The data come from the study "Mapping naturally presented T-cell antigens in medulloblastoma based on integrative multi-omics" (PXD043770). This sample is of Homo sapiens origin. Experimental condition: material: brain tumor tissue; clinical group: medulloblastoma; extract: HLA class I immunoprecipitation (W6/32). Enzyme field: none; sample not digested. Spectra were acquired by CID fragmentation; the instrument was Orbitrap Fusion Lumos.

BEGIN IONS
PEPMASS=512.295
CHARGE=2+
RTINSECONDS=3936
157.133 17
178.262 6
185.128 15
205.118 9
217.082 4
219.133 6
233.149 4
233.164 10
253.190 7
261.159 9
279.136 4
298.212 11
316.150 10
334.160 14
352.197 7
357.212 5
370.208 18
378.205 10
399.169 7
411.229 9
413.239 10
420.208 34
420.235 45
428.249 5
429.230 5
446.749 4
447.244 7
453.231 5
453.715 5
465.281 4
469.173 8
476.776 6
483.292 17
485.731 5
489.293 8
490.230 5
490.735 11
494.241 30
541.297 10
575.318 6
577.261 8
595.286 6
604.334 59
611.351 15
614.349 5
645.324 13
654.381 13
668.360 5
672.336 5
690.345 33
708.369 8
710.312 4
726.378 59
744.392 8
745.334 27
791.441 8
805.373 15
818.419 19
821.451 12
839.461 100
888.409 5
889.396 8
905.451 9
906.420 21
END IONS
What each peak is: 157.133 [a2+], 185.128 [b2+], 233.149 [y2+], 298.212 [b3+], 352.197 [y3-H2O+], 370.208 [y3+], 411.229 [y7-H2O++], 413.239 [b4+], 420.235 [y7++], 446.749 [b8++], 465.281 [y4-H2O+], 476.776 [y8++], 483.292 [y4+], 541.297 [b5+], 611.351 [y5+], 654.381 [b6+], 708.369 [y6-H2O+], 726.378 [y6+], 791.441 [b7+], 821.451 [y7-H2O+], 839.461 [y7+]
Rank 1: ALLDQLHTL
Match confidence: 99%
Monoisotopic mass: 1022.5760 Da
Intensity explained: 45%
Bonds covered: 8 of 8
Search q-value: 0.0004
From protein: Nuclear receptor coactivator 3 (NCOA3, Q9Y6Q9)
Residues: 1052-1060
Precursor neutral mass: 1022.575 Da
Order not fixed by the main ion series: none
Another precursor seems to contribute: FLDNSLDTV (2+, m/z 512.25): 219.133 [y2+], 261.159 [b2+], 334.160 [y3+], 447.244 [y4+], 490.230 [b4+], 577.261 [b5+], 690.345 [b6+], 805.373 [b7+], 906.420 [b8+]